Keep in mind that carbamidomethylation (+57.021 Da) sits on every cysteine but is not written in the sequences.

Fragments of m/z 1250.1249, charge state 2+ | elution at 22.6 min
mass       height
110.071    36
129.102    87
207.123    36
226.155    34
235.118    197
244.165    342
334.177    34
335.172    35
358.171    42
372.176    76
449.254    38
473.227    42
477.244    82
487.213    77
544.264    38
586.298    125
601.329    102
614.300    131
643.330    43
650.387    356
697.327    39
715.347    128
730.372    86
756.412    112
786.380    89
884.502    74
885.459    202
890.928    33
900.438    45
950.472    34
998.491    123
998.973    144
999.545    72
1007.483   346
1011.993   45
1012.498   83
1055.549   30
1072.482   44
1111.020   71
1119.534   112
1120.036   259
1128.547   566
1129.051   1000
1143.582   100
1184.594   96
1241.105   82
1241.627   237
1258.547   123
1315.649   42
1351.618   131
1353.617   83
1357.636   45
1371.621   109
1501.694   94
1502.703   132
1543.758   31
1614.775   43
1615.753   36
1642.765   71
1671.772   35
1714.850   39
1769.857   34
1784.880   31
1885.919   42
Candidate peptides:
* IEPHHTAVLGEGDSVQVENKDPK (almost certain)
PTMs: none | Molecular formula: C107H171N31O38 | Calculated mass: 2498.2401 Da | Share of listed intensity explained: 68% | Backbone bonds with an ion: 14 of 22 | Precursor neutral mass: 2498.235 Da
Fragment annotation: 1129.05 -> y21^2+ | 1128.55 -> b21^2+ | 244.17 -> y2 | 1120.04 -> b21-NH3^2+ | 1241.63 -> b12 | 885.46 -> b8 | 235.12 -> internal-PH | 1502.70 -> y14 M+1 | 614.30 -> b5 | 715.35 -> b6 | 998.49 -> b19-NH3^2+ | 1119.53 -> b21-H2O^2+ | 601.33 -> y5 | 1143.58 -> y10 | 1184.59 -> b11 | 1501.69 -> y14 | 786.38 -> b7 | 129.10 -> y1-H2O | 730.37 -> y6 | 1012.50 -> y19^2+ M+1 | 1241.11 -> p-H2O^2+ | 477.24 -> b4 | 487.21 -> internal-ENKD | 372.18 -> internal-PHH | 1011.99 -> y19^2+ | 643.33 -> internal-PHHTAV | 1614.78 -> y15 | 1885.92 -> y18 | 358.17 -> internal-NKD | 1315.65 -> y12 | 697.33 -> b6-H2O | 110.07 -> Imm-H | 207.12 -> internal-PH-CO | 1769.86 -> b17 | 1784.88 -> y17 | 1055.55 -> b10

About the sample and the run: In terms of species, the sample is from Homo sapiens. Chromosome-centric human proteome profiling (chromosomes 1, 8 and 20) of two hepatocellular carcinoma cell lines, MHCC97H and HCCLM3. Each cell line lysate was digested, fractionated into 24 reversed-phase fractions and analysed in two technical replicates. Conditions of this sample: run type: fraction series; strain: MHCC97H; material: cells; health: hepatocellular carcinoma; method: Q Exactive, data-dependent LC-MS/MS. Note that fragmentation was by HCD.